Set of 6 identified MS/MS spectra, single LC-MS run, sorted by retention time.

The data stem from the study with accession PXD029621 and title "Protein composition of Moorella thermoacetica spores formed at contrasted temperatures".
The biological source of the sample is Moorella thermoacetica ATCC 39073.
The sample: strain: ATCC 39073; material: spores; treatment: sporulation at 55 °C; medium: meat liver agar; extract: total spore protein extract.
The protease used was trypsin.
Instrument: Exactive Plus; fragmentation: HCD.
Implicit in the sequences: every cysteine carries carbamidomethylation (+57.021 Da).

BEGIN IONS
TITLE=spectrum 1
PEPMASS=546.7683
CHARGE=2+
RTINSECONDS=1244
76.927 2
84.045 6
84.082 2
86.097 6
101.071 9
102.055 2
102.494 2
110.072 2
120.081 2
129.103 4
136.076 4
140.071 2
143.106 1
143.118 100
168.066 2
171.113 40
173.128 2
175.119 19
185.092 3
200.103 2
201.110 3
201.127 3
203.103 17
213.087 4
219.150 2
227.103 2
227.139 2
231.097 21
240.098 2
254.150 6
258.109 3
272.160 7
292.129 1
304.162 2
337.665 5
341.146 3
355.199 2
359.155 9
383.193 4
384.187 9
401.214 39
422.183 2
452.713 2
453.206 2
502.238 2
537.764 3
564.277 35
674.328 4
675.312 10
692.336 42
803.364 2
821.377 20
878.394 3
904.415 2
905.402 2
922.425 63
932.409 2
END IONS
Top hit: AVTEQYPER (secure, 99%)
Precursor mass error: -2.5 ppm | Share of listed intensity explained: 83%
Fragment annotation: immonium E-H2O 84.045; immonium Q 101.071; immonium E 102.055; immonium Y 136.076; a2 143.118; b2 171.113; y1 175.119; internal TE-CO 203.103; internal TE-H2O 213.087; internal PE 227.103; internal TE 231.097; internal EQ-H2O 240.098; b3-H2O 254.150; internal EQ 258.109; b3 272.160; internal QY 292.129; y2 304.162; y5-H2O(2+) 337.665; internal TEQ-H2O 341.146; internal TEQ 359.155; b4-H2O 383.193; y3-NH3 384.187; y3 401.214; y7-H2O(2+) 452.713; y7-NH3(2+) 453.206; parent-H2O(2+) 537.764; y4 564.277; y5-H2O 674.328; y5-NH3 675.312; y6-H2O 803.364; y6 821.377; y7-H2O 904.415; y7-NH3 905.402; y7 922.425

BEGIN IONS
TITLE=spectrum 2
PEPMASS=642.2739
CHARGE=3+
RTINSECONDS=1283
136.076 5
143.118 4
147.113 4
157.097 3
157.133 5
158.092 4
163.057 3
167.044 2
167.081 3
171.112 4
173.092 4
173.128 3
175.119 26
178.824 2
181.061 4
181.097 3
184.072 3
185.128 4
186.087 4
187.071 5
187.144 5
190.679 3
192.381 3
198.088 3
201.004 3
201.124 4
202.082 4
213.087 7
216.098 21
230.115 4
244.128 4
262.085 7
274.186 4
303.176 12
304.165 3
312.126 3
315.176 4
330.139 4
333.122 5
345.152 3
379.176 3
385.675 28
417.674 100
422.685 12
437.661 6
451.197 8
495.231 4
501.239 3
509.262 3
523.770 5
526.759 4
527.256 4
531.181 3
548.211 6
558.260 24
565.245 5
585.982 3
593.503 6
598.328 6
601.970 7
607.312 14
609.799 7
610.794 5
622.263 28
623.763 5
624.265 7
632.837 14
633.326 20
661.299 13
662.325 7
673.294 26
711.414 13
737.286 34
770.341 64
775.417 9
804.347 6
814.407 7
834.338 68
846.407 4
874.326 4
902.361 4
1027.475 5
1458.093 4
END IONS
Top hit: SQNM[+15.9949]ALNSGATPDGGEM[+15.9949]GR (secure, 99%)
Precursor mass error: -2.7 ppm | Share of listed intensity explained: 66%
Fragment annotation: internal AL-CO 157.133; y1-NH3 158.092; internal AT 173.092; y1 175.119; internal NS-H2O 184.072; internal AL 185.128; internal GE 187.071; b2-H2O 198.088; internal NS 202.082; internal PD 213.087; b2 216.098; internal GAT 230.115; internal NM[+15.9949] 262.085; b3-H2O 312.126; y3-CH4SO 315.176; b3 330.139; internal NM[+15.9949]A 333.122; y3 379.176; y8-CH4SO(2+) 385.675; y8(2+) 417.674; y5-CH4SO 501.239; b5-NH3 531.181; b5 548.211; y6-CH4SO 558.260; y5 565.245; y6 622.263; y13-H2O(2+) 623.763; y13-H2O(2+) iso1 624.265; b6 661.299; y7-CH4SO 673.294; y7 737.286; y8-CH4SO 770.341; y8 834.338; b9-NH3 902.361; b11-CH4SO 1027.475

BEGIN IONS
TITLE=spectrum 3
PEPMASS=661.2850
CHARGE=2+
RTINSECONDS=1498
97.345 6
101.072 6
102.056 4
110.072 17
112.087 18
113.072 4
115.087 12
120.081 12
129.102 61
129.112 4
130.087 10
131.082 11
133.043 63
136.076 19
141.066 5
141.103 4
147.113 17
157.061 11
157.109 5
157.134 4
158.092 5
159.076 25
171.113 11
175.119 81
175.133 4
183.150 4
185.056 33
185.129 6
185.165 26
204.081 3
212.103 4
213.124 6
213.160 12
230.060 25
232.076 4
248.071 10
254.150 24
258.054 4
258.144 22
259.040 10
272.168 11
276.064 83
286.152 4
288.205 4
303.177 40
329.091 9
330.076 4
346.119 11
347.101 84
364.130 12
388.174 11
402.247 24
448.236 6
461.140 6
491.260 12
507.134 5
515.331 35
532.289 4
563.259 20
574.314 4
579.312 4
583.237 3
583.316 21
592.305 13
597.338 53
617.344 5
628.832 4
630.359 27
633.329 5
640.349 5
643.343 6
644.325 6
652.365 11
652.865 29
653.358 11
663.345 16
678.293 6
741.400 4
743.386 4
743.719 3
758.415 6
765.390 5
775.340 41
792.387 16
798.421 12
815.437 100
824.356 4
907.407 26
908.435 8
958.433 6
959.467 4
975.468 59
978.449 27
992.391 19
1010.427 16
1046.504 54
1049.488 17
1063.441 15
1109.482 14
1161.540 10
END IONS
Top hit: CDACGQDLVQR (secure, 99%)
Precursor mass error: +0.3 ppm | Share of listed intensity explained: 47%
Fragment annotation: immonium Q 101.072; immonium R-NH3 112.087; immonium R 129.112; a1 133.043; y1-H2O 157.109; y1-NH3 158.092; y1 175.119; internal LV-CO 185.165; internal AC-CO 204.081; internal LV 213.160; internal AC 232.076; a2 248.071; b2-H2O 258.054; b2 276.064; y2-NH3 286.152; y2 303.177; b3-H2O 329.091; internal CGQ 346.119; b3 347.101; y3 402.247; b4 507.134; y4 515.331; y5 630.359; y6 758.415; y7 815.437; y8-NH3 958.433; y8 975.468; y9 1046.504; y10 1161.540

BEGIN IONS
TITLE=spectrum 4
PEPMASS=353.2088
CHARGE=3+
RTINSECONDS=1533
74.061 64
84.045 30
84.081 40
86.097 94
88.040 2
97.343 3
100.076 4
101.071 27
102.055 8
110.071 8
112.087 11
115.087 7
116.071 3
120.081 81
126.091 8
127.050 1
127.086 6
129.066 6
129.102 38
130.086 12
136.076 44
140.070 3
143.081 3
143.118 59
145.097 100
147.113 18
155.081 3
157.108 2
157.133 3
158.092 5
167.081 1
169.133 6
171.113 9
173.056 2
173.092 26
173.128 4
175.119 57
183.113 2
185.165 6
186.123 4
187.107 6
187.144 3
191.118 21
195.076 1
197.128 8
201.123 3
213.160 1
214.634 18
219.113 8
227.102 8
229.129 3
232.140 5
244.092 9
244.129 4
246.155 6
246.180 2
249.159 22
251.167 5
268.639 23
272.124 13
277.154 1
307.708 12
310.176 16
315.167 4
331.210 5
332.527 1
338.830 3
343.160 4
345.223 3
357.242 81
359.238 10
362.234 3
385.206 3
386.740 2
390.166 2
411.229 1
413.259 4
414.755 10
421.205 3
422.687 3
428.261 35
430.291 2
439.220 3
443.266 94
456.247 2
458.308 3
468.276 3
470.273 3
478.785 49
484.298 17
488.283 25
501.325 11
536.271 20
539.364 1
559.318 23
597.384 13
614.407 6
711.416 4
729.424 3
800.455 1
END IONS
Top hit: TAGDVLAVRR (secure, 99%)
Precursor mass error: +0.5 ppm | Share of listed intensity explained: 55%
Fragment annotation: a1 74.061; immonium L/I 86.097; immonium D 88.040; internal AG-CO 101.071; immonium R-NH3 112.087; internal AG 129.066; internal AV-CO 143.118; a2 145.097; b2-H2O 155.081; y1-H2O 157.108; y1-NH3 158.092; internal AV 171.113; internal GD 173.056; b2 173.092; y1 175.119; internal VL-CO 185.165; internal VL 213.160; internal AGD 244.092; y4(2+) 251.167; internal GDV 272.124; y5(2+) 307.708; internal AGDV 343.160; y6(2+) 357.242; internal GDVL 385.206; y3-NH3 413.259; y7(2+) 414.755; y3 430.291; y8(2+) 443.266; y9-NH3(2+) 470.273; y9(2+) 478.785; y4-NH3 484.298; y4 501.325; y5-NH3 597.384; y5 614.407

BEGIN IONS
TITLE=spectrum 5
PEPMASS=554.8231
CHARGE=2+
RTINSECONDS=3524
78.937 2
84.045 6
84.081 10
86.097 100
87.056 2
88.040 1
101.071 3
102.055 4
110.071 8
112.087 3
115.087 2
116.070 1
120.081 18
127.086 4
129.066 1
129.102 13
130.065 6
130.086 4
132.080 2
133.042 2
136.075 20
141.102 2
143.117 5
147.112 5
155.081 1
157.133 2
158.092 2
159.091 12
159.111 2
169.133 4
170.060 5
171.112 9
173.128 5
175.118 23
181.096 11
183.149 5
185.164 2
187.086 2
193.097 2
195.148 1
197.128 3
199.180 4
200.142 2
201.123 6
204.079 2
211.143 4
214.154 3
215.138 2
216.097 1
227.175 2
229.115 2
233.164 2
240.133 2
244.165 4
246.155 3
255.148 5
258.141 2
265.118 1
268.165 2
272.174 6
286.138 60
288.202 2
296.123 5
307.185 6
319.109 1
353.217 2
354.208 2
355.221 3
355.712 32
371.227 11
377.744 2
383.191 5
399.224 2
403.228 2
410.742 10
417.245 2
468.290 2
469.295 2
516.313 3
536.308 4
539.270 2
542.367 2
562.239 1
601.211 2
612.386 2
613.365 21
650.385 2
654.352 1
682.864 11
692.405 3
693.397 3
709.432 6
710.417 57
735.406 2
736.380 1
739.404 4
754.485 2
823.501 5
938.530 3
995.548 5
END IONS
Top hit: GLVEPLPIDR (probable, 90%)
Precursor mass error: +2.6 ppm | Share of listed intensity explained: 46%
Fragment annotation: immonium E-H2O 84.045; immonium L/I 86.097; immonium D 88.040; immonium E 102.055; immonium R-NH3 112.087; a2 143.117; y1-NH3 158.092; b2 171.112; y1 175.118; internal PL-CO 183.149; internal PL 211.143; y5(2+) 307.185; y6(2+) 355.712; a4 371.227; b4 399.224; y3 403.228; internal PLPID 536.308; y5 613.365; y6-H2O 692.405; y6-NH3 693.397; y6 710.417; y8 938.530

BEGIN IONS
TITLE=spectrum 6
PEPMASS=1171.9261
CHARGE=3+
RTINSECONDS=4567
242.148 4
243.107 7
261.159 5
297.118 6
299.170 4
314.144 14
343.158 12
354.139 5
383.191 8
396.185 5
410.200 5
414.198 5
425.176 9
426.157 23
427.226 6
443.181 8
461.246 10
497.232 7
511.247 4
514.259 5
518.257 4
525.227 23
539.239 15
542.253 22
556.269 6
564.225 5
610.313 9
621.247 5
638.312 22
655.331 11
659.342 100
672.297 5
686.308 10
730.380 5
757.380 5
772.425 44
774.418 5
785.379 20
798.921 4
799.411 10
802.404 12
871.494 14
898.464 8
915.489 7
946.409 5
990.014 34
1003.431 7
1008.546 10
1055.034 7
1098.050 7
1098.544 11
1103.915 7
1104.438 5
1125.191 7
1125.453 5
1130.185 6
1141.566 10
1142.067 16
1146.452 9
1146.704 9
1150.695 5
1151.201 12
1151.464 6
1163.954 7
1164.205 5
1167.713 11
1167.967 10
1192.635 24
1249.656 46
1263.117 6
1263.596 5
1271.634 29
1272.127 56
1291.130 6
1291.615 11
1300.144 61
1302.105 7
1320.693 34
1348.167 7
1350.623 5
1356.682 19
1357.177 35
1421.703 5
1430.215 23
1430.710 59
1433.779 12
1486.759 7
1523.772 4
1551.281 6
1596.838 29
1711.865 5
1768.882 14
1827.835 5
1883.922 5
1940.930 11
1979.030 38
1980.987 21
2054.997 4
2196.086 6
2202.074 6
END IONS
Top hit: VENAGAIFLGPYSSEPLGDYLAGPSHVLPTGGTAR (secure, 99%)
Precursor mass error: -0.3 ppm | Share of listed intensity explained: 73%
Fragment annotation: internal GAI 242.148; internal NAG 243.107; internal IF 261.159; internal NAGA 314.144; b3 343.158; internal PLGD 383.191; b4-H2O 396.185; b4 414.198; y5 461.246; a6 514.259; b6-NH3 525.227; b6 542.253; internal PYSSE 564.225; b7-NH3 638.312; b7 655.331; y7 659.342; y8 772.425; b8-NH3 785.379; y16(2+) 798.921; b8 802.404; y9 871.494; b9-NH3 898.464; b9 915.489; y20(2+) 990.014; y10 1008.546; y22(2+) 1098.050; y22(2+) iso1 1098.544; y23(2+) 1141.566; y23(2+) iso1 1142.067; y12 1192.635; y13 1249.656; y25-NH3(2+) 1263.117; y25(2+) 1271.634; y25(2+) iso1 1272.127; y26-H2O(2+) 1291.130; y26-NH3(2+) 1291.615; y26(2+) 1300.144; y14 1320.693; y27-NH3(2+) 1348.167; y27(2+) 1356.682; y27(2+) iso1 1357.177; y28-NH3(2+) 1421.703; y28(2+) 1430.215; y28(2+) iso1 1430.710; y15 1433.779; y29(2+) 1486.759; y16 1596.838; y17 1711.865; y18 1768.882; y20 1979.030